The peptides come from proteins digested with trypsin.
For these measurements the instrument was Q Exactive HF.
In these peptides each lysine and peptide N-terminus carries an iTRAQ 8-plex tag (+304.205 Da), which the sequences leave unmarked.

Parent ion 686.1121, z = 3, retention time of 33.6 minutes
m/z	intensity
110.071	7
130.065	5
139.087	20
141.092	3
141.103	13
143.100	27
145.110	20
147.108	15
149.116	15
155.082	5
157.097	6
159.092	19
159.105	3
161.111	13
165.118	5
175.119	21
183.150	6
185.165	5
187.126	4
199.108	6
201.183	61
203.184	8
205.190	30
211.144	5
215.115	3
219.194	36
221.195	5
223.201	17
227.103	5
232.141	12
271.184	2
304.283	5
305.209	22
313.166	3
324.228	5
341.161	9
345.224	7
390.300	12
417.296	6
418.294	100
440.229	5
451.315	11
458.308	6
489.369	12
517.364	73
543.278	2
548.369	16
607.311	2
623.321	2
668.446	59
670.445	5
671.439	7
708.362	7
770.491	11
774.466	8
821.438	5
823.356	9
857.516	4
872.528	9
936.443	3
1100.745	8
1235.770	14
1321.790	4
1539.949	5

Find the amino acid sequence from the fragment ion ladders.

The precursor ion (m/z 686.1121, charge 3+) has a neutral mass of 2055.314 Da.

Starting from water plus a proton (19.018), the y series reads from the C-terminus:
y1 175.119: +156.101 = R
y2 232.141: +57.022 = G
y3 345.224: +113.083 = L/I
y4 458.308: +113.084 = L/I
y6 668.446: +210.138 = tentatively L/I + P, order unknown
y7 1100.745: +432.299 = K(+304.21)
y(n) 1539.949: +439.204 = an unread stretch
From: last y ion; to: whole peptide (MH+); difference: 516.37 = tentatively L/I + V, after taking off the terminal +304.21, order unknown

b ions, from the N-terminus, starting at a proton (1.007):
b1 418.294: +417.287 = L/I with the terminal +304.21
b2 517.364: +99.070 = V
b4 671.439: +154.075 = tentatively G + P, order unknown
b5 857.516: +186.077 = W

Between the cleavages of b 857.516 and y 1100.745, by the precursor mass: 99.07 = V

These steps get as far as LV[gap 154.075]WVK[gap 210.138]LLGR, leaving the gaps open. L is written for L/I.

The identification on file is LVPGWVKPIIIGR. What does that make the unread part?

154.075: PG, 154.074 by calculation
210.138: PI, 210.137 by calculation
Calculated mass 2055.318 Da; observed 2055.314 Da.

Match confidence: 99%
Assigned peaks: y1 = 175.12 | y2 = 232.14 | y3 = 345.22 | y4 = 458.31 | y6 = 668.45 | y7 = 1100.75 | y11 = 1539.95 | y11++ = 770.49 | b1 = 418.29 | b2 = 517.36 | b4 = 671.44 | b5 = 857.52 | y2-NH3 = 215.12 | a1 = 390.30 | a2 = 489.37 | internal-PG = 155.08 | internal-PI-CO = 183.15 | internal-PI = 211.14 | internal-PII = 324.23 | internal-PGW = 341.16 | internal-VPGW = 440.23 | internal-PGWVK = 872.53 | imm(W) = 159.09